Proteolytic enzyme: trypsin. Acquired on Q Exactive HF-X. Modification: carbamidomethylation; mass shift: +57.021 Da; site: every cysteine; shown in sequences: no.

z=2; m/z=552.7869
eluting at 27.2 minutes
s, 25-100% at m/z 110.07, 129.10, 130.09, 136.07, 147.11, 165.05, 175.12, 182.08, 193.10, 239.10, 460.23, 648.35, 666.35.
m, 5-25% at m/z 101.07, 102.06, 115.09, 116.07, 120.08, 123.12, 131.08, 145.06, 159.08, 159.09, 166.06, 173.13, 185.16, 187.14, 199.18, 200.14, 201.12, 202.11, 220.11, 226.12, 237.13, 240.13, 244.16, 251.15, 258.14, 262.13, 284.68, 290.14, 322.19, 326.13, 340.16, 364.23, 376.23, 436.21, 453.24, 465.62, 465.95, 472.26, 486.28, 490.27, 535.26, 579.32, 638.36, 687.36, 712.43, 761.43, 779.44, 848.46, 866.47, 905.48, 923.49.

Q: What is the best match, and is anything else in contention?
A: ILHGTGSISGY (confidence 0.99)

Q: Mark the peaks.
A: 110.07 immonium H | 131.08 int. GT-CO | 136.07 immonium Y | 145.06 int. GS | 159.08 int. GT | 173.13 int. SI-CO | 182.08 y1 | 199.18 a2 | 201.12 int. SI | 239.10 y2 | 240.13 int. GSI-H2O | 251.15 int. LH | 258.14 int. GSI | 326.13 y3 | 364.23 b3 | 453.24 b10-H2O^2+ | 579.32 b6 | 638.36 a7 | 648.35 b7-H2O | 666.35 b7 | 761.43 b8-H2O | 779.44 b8 | 848.46 b9-H2O | 866.47 b9 | 905.48 b10-H2O | 923.49 b10

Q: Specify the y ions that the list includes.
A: y1, y2 and y3.

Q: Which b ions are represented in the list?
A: b3, b6, b7, b8, b9 and b10.

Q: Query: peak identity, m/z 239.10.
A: The ion y2 gives the peak at m/z 239.10; it corresponds to the last 2 residues (GY), charge 1+.

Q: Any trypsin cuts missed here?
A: The peptide contains none.